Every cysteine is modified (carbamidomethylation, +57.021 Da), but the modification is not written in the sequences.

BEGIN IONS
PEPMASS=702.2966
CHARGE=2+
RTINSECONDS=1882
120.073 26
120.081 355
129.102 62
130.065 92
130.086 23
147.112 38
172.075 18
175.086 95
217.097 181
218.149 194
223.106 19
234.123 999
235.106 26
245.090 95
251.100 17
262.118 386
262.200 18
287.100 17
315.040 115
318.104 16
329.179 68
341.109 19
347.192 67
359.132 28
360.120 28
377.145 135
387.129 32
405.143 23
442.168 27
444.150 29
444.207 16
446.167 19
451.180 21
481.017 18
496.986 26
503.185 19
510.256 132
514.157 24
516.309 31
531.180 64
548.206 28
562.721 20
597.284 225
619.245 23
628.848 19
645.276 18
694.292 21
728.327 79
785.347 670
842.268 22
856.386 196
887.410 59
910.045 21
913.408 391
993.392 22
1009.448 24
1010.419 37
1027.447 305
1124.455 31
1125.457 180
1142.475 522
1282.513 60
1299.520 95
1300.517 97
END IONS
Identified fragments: y1 +K (147.112), y2 +A (218.149), y3 +E (347.192), y4 +Y (510.256), y5 +S (597.284), y6 +M (728.327), y7 +G (785.347), y8 +A (856.386), y9 +G (913.408), y10 +N (1027.447), y11 +D (1142.475), y12^2 +F (645.276), b2 +NF (262.118), b3 +D (377.145), b5 +NG (548.206), b6 +A (619.245), y1-H2O (129.102), y1-NH3 (130.086), y3-H2O (329.179), y10-NH3 (1010.419), y11-H2O (1124.455), y11-NH3 (1125.457), b2-NH3 (245.090), b3-H2O (359.132), b3-NH3 (360.120), b5-NH3 (531.180), a2 (234.123), int(SY-CO) (223.106), int(SY) (251.100), int(DNG) (287.100), int(SYEA) (451.180), F immonium (120.081)
Candidate sequences:
1. NFDNGAGMSYEAK (almost certain)
PTMs: none; Formula: C59H86N16O22S; Calculated monoisotopic mass: 1402.5823 Da; Bonds covered: 12 of 12; Protein match: Trans-1,2-dihydrobenzene-1,2-diol dehydrogenase (DHDH, Q9UQ10); Location: 278-290

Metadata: The analysed material came from Homo sapiens. Fragmentation technique: HCD.